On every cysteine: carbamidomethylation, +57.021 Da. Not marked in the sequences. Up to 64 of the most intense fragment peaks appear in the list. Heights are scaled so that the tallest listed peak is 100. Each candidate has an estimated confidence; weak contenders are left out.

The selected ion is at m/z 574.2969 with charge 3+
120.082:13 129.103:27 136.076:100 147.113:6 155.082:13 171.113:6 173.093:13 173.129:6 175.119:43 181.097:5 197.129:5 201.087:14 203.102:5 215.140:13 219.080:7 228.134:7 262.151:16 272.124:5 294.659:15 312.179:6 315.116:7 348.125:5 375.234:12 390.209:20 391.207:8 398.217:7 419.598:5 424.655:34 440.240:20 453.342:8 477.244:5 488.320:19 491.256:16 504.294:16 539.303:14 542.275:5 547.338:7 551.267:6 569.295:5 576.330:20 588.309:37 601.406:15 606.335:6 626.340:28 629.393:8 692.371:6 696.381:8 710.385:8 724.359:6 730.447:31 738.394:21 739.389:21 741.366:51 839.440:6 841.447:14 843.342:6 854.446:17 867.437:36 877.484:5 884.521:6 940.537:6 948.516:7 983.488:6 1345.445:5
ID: RAYIAYELN[Deamidated]SVQHR
ID confidence: 0.99
Other contenders: none close
Mods: deamidation on N9
Formula: C76H117N23O23
Calculated mass: 1719.8693 Da
Explained intensity: 40%
Bonds covered: 10 of 13
Protein: Acetyl-CoA carboxylase 1 (ACACA, Q13085)
Protein's organism: Homo sapiens
Fragment ions: {"136.08": "immonium Y", "175.12": "y1", "312.18": "y2", "391.21": "b3", "440.24": "y3", "504.29": "b4", "539.30": "y4", "626.34": "y5", "738.39": "b6", "741.37": "y6", "839.44": "a7", "854.45": "y7", "867.44": "b7", "983.49": "y8"}

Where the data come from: Biological source: Homo sapiens. Sample details: strain: COLO320. enzyme=trypsin. Dissociation method: HCD.